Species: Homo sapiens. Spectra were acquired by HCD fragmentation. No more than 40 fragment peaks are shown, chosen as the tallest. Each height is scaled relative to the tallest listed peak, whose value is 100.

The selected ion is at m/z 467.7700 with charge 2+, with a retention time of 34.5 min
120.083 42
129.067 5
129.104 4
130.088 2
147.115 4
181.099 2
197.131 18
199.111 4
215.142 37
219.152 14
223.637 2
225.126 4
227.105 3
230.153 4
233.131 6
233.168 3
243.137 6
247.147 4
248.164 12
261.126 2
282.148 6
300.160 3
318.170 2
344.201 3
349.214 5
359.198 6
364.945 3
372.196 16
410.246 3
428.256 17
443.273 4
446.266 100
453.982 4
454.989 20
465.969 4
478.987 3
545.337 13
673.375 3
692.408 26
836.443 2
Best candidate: EIFVPTTK
Probability: 99%
Mods: none; Formula: C44H71N9O13; Calculated monoisotopic mass: 933.5171 Da; Precursor mass error: +8.9 ppm; Backbone bonds with an ion: 6 of 7; Protein: Small proline-rich protein 3 (SPRR3, Q9UBC9); Location: 31-38; Order not fixed by the main ion series: E1-I2
Annotation:
120.083 42 immonium F
129.067 5 ?
129.104 4 y1-H2O
130.088 2 y1-NH3
147.115 4 y1
181.099 2 internal PT-H2O
197.131 18 internal VP
199.111 4 internal PT
215.142 37 a2
219.152 14 internal FV-CO
223.637 2 y4++
225.126 4 b2-H2O
227.105 3 ?
230.153 4 y2-H2O
233.131 6 ?
233.168 3 ?
243.137 6 b2
247.147 4 internal FV
248.164 12 y2
261.126 2 ?
282.148 6 internal PTT-H2O
300.160 3 internal PTT
318.170 2 ?
344.201 3 internal FVP
349.214 5 y3
359.198 6 ?
364.945 3 ?
372.196 16 b3-H2O
410.246 3 ?
428.256 17 y4-H2O
443.273 4 ?
446.266 100 y4
453.982 4 ?
454.989 20 ?
465.969 4 ?
478.987 3 ?
545.337 13 y5
673.375 3 ?
692.408 26 y6
836.443 2 ?